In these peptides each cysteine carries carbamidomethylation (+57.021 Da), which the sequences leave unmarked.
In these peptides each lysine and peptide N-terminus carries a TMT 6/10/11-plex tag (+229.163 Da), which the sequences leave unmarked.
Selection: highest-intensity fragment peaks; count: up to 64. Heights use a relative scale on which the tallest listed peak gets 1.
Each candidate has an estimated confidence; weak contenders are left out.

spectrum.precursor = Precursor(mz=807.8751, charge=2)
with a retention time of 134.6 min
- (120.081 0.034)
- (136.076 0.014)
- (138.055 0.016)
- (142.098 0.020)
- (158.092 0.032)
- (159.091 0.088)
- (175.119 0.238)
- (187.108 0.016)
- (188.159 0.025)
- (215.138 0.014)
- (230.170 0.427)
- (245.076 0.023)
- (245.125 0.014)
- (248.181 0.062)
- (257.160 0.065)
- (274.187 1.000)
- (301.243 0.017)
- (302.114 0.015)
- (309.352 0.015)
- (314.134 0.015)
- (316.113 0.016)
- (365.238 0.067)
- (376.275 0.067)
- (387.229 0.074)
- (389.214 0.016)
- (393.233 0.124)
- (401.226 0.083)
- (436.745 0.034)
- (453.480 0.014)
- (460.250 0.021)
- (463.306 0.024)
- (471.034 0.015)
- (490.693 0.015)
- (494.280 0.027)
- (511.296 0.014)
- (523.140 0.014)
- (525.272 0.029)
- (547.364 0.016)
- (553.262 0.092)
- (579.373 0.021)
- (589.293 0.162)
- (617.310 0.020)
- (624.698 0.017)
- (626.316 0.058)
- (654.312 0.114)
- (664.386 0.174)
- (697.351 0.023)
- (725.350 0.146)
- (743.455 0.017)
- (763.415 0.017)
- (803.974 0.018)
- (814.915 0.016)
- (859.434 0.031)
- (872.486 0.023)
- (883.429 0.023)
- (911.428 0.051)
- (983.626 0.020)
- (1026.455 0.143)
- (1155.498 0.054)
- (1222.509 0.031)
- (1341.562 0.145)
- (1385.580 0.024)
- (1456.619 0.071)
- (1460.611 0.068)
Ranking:
1. YCTAWDEADVR | 99%
Mods: only the fixed ones
Formula: C67[13C]4H104N17[15N]O23S
Matched intensity: 73%
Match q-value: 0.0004
Taxon: Homo sapiens
Measured neutral mass: 1613.736 Da
Order not fixed by the main ion series: none
Fragment ions:
136.08,imm. Y
158.09,y1-NH3
159.09,imm. W
175.12,y1
230.17,tag ion
245.08,DE internal
257.16,y2-NH3
274.19,y2
302.11,WD internal
316.11,DEA internal
365.24,a1
389.21,y3
393.23,b1
460.25,y4
525.27,a2
553.26,b2
589.29,y5
626.32,a3
654.31,b3
697.35,a4
725.35,b4
883.43,a5
911.43,b5
1026.46,b6
1155.50,b7
1222.51,y10
1341.56,b9

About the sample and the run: Species of origin: Homo sapiens. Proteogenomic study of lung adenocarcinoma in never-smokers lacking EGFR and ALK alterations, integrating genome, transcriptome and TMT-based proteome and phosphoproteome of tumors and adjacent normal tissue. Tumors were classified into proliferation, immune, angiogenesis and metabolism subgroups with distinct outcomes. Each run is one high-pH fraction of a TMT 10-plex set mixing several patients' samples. Sample conditions: material: lung tissue; clinical group: never-smoker lung adenocarcinoma without EGFR or ALK alteration; extract: tryptic peptides, high-pH reversed-phase fraction, global proteome; fraction: 22. Enzyme: trypsin. Spectra were recorded on Q Exactive using HCD fragmentation.